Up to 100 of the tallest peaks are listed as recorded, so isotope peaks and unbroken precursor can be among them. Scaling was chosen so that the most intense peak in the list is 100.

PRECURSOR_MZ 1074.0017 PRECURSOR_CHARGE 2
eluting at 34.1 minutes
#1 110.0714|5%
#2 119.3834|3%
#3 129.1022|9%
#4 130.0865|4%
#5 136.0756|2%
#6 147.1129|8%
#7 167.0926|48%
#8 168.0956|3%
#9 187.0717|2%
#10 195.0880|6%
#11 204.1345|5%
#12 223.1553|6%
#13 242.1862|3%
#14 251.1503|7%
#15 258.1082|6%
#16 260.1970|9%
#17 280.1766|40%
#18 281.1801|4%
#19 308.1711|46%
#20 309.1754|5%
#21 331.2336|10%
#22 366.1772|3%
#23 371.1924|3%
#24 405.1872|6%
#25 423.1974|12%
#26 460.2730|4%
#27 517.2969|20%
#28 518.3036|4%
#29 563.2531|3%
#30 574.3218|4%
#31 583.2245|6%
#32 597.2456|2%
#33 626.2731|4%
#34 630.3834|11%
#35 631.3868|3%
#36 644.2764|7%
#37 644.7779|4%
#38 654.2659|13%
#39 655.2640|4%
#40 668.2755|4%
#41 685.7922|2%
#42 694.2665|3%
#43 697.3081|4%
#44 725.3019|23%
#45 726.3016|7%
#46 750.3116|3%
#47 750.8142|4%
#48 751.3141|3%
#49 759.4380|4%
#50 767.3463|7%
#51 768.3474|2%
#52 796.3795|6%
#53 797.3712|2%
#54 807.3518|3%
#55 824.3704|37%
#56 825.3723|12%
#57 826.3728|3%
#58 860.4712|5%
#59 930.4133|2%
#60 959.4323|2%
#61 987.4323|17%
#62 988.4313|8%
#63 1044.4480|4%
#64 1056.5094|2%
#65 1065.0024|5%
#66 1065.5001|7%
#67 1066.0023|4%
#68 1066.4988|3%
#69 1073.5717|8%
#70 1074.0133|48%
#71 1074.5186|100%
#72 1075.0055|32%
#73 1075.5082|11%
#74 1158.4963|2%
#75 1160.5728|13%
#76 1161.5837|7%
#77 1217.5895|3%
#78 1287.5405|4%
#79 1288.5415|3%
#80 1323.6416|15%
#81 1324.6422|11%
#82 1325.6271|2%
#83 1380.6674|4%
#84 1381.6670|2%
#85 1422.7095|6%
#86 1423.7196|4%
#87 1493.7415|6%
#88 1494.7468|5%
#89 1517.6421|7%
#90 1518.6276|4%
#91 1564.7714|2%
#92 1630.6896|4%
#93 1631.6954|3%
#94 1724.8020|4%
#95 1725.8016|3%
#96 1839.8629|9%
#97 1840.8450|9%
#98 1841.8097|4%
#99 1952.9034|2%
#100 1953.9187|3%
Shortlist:
- H(+57.02)IDC(+57.02)AAVYGNETEIGEALK (favoured, 70%)
- (+57.02)-HIDC(+57.02)AAVYGNETEIGEALK (outside chance, 20%)
Same sequence; the site is what is uncertain.
Measured neutral mass: 2145.989 Da
Peak identities for the leading candidate: immonium H at 110.0714, y1-H2O at 129.1022, y1-NH3 at 130.0865, immonium Y at 136.0756, y1 at 147.1129, a1 at 167.0926, a1 isotope at 168.0956, internal GE at 187.0717, y2-H2O at 242.1862, internal GEA at 258.1082, y2 at 260.1970, a2 at 280.1766, a2 isotope at 281.1801, b2 at 308.1711, b2 isotope at 309.1754, y3 at 331.2336, internal IGEA at 371.1924, b3-H2O at 405.1872, b3 at 423.1974, y4 at 460.2730, y5 at 517.2969, y5 isotope at 518.3036, b4 at 583.2245, a5 at 626.2731, y6 at 630.3834, y6 isotope at 631.3868, b11++ at 644.2764, b11++ isotope at 644.7779, b5 at 654.2659, b5 isotope at 655.2640, b12-H2O++ at 685.7922, a6 at 697.3081, b6 at 725.3019, b6 isotope at 726.3016, b13-H2O++ at 750.3116, b13-NH3++ at 750.8142, b13-NH3++ isotope at 751.3141, a7 at 796.3795, b14-NH3++ at 807.3518, b7 at 824.3704, b7 isotope at 825.3723, b7 2nd isotope at 826.3728, y8 at 860.4712, a8 at 959.4323, b8 at 987.4323, b8 isotope at 988.4313, b9 at 1044.4480, precursor-H2O++ at 1065.0024, precursor-NH3++ at 1065.5001, precursor-NH3++ isotope at 1066.0023, precursor-NH3++ 2nd isotope at 1066.4988, b10 at 1158.4963, y11 at 1160.5728, y11 isotope at 1161.5837, b11 at 1287.5405, b11 isotope at 1288.5415, y12 at 1323.6416, y12 isotope at 1324.6422, y13 at 1422.7095, y13 isotope at 1423.7196, y14 at 1493.7415, y14 isotope at 1494.7468, b13 at 1517.6421, y15 at 1564.7714, b14 at 1630.6896, b14 isotope at 1631.6954, y16 at 1724.8020, y16 isotope at 1725.8016, y17 at 1839.8629, y18 at 1952.9034, y18 isotope at 1953.9187

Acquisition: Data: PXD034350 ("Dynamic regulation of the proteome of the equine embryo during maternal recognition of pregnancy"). The sample material stems from Equus caballus. The sample: material: embryo (conceptus). Enzyme: trypsin. Fragmentation: HCD; instrument: Q Exactive HF.